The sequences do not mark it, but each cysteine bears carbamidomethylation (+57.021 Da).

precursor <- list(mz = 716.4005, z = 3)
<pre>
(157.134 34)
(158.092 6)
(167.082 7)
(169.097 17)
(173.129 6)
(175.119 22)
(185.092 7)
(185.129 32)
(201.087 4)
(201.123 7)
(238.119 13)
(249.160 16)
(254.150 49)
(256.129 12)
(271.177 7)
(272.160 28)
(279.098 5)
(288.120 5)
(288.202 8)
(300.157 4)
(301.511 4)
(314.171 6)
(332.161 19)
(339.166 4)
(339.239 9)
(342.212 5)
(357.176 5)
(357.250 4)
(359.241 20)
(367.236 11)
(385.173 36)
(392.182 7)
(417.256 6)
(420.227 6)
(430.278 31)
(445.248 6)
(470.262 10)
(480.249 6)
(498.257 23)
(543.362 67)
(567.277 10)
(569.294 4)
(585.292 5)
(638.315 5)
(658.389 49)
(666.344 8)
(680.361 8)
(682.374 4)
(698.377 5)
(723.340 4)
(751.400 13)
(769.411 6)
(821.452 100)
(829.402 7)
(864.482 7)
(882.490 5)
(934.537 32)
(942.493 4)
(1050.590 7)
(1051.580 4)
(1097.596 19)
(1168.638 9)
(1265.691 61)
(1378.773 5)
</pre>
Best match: no reliable match

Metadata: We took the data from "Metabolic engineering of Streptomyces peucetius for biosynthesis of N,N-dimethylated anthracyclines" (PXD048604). The sample originates from Streptomyces peucetius subsp. caesius. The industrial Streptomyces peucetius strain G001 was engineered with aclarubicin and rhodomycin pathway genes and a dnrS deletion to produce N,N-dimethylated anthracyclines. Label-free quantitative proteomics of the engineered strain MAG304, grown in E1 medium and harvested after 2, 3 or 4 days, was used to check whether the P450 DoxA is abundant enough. The digest was prepared with trypsin. Instrument and fragmentation method: Q Exactive HF, HCD.